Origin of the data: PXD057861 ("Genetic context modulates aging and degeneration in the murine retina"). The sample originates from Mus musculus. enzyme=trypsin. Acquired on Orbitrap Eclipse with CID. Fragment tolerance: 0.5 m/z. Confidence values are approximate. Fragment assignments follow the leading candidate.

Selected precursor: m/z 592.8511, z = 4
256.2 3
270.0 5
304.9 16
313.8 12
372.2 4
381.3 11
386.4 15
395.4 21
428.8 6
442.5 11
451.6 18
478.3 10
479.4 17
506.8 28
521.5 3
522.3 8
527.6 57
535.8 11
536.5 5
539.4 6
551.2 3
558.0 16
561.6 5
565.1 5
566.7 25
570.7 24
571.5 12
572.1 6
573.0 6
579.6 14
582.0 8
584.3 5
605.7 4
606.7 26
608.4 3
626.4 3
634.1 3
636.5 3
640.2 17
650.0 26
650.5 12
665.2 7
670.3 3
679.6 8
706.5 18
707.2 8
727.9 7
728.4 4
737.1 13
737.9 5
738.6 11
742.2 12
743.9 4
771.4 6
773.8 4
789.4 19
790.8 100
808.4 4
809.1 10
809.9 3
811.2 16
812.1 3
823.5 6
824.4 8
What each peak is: [(313.8, "b3^2"), (395.4, "b4^2"), (442.5, "y2^2"), (479.4, "b6^2"), (527.6, "y9^3"), (535.8, "b7^2"), (539.4, "b2"), (579.6, "b8^2"), (582.0, "y10^3"), (608.4, "b3-H2O"), (626.4, "b3"), (650.0, "y6^2"), (679.6, "b10^2"), (706.5, "y7^2"), (742.2, "y8^2"), (771.4, "b4-H2O"), (789.4, "b4"), (790.8, "y9^2")]
Sequence: [TMTpro]-PHSYPALSAEQK[TMTpro]K[TMTpro]
Posterior probability: 99%
Calculated mass: 2367.3732 Da
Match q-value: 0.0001
From protein: Fructose-bisphosphate aldolase C (Aldoc, P05063)
Location: 2-14
Organism: Mus musculus
Measured neutral mass: 2367.375 Da